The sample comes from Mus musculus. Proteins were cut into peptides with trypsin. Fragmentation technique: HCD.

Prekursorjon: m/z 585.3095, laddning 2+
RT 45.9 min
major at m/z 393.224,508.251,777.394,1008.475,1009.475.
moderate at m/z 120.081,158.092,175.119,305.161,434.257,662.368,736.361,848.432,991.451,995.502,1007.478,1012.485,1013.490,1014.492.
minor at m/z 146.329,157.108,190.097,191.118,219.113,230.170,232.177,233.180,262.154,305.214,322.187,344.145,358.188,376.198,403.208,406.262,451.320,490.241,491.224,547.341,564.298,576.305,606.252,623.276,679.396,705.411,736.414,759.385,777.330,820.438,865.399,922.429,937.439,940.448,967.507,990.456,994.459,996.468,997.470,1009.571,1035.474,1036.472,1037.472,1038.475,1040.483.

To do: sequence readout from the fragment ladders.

The precursor has m/z 585.3095 and charge 2+, which gives a neutral mass of 1168.604 Da.

Stepping through the y ions from the C-terminus, beginning from water plus a proton (19.018):
y1 175.119: +156.101 = R
y2 322.187: +147.068 = F
y3 393.224: +71.037 = A
y4 508.251: +115.027 = D
y5 623.276: +115.025 = D
y6 736.361: +113.085 = L/I
Gap from the last y ion to MH+: 433.25 = E with the terminal +304.21

In the b series, reading runs from the N-terminus and begins at a proton (1.007):
b1 434.257: +433.250 = E with the terminal +304.21
b2 547.341: +113.084 = L/I
b3 662.368: +115.027 = D
b4 777.394: +115.026 = D
b5 848.432: +71.038 = A
b6 995.502: +147.070 = F
Interval from the last b ion to the full peptide (MH+ less H2O): 156.10 = R

The peptide matched here is (+304.21)-ELDDAFR; its mass is calculated as 1168.605 Da. The ladders do not distinguish L from I.

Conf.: firm
Ion assignments: Imm-F = 120.08; y1-H2O = 157.11; y1-NH3 = 158.09; y1 = 175.12; internal AF-CO = 191.12; internal AF = 219.11; y2-NH3 = 305.16; tag ion = 305.21; y2 = 322.19; internal LDD = 344.15; y3-NH3 = 376.20; y3 = 393.22; a1 = 406.26; b1 = 434.26; y4-H2O = 490.24; y4-NH3 = 491.22; y4 = 508.25; b2 = 547.34; precursor-H2O²⁺ = 576.31; y5-NH3 = 606.25; y5 = 623.28; b3 = 662.37; y6 = 736.36; b4-H2O = 759.39; b4 = 777.39; a5 = 820.44; b5 = 848.43; a6 = 967.51; b6 = 995.50